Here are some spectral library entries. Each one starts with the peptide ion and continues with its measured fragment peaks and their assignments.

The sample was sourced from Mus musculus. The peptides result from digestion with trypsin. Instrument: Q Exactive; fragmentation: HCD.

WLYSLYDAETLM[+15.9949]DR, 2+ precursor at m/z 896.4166
129.102 150
130.065 178
136.075 450 imm. Y
159.091 362 imm. W
170.059 106
175.118 220 y1
198.087 87
200.142 119
206.364 178
206.378 999
206.390 207
206.399 261
206.408 246
206.416 148
251.102 95
255.148 269
272.175 595 a2
300.170 433 b2
302.872 203
346.176 190
369.191 98
550.266 90 b4
566.365 117
651.309 147 y5
787.392 152 y7-CH4SO
845.463 116
851.389 142 y7
902.419 137 y8-CH4SO
966.412 151 y8
1008.527 130
1065.484 410 y9-CH4SO
1121.604 202
1129.479 323 y9
1178.568 135 y10-CH4SO
1265.596 252 y11-CH4SO
1329.591 115 y11
1358.062 90
1428.655 308 y12-CH4SO
1492.653 168 y12
1734.754 92
Estimated probability: 0.99

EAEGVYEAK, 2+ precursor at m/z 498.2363
70.065 418
72.081 615 imm. V
74.060 133
84.045 533 imm. E-H2O
84.081 476 imm. K-NH3
86.097 452
101.071 108
102.055 571 a1
110.071 356
119.081 117
128.070 121
129.102 662 y1-H2O
130.086 198 y1-NH3
136.075 493 imm. Y
147.112 347 y1
155.081 475
169.133 98
173.092 393 a2
173.128 100
175.118 342
183.076 270 b2-H2O
187.070 321
187.107 229
200.138 112 y2-H2O
201.086 102 b2
218.149 452 y2
240.133 134
293.112 159
302.885 264
329.181 163 y3-H2O
347.191 222 y3
369.139 136 b4-H2O
369.223 999
449.263 275
480.254 183
510.255 423 y4
569.322 106
584.311 102
666.344 317 y6
795.385 120 y7
Estimated probability: 0.99

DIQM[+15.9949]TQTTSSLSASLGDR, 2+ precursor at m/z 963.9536
175.118 394 y1
201.122 499 a2
206.071 326
206.085 186
206.094 133
206.102 102
229.117 233 b2
230.113 109 int TQ
246.144 87
259.073 103
276.100 261 int QM[+15.9949]
347.166 318 y3
357.175 409 b3
359.136 160 int QM[+15.9949]T-H2O
377.147 191 int QM[+15.9949]T
440.212 83 b4-CH4SO
460.250 224 y4
504.211 233 b4
505.206 105 int QM[+15.9949]TQ
547.281 387 y5
587.247 89 b5-H2O
605.257 103 b5
618.319 270 y6
705.350 649 y7
808.893 164
818.434 238 y8
832.384 87
840.895 157 y16-H2O^2
905.467 426 y9
992.498 847 y10
1093.546 739 y11
1176.576 112 y12-H2O
1194.593 999 y12
1305.633 157 y13-NH3
1322.653 516 y13
1361.628 159
1405.684 105 y14-H2O
1423.700 751 y14
1506.732 199 y15-CH4SO
1570.729 167 y15
Estimated probability: 0.99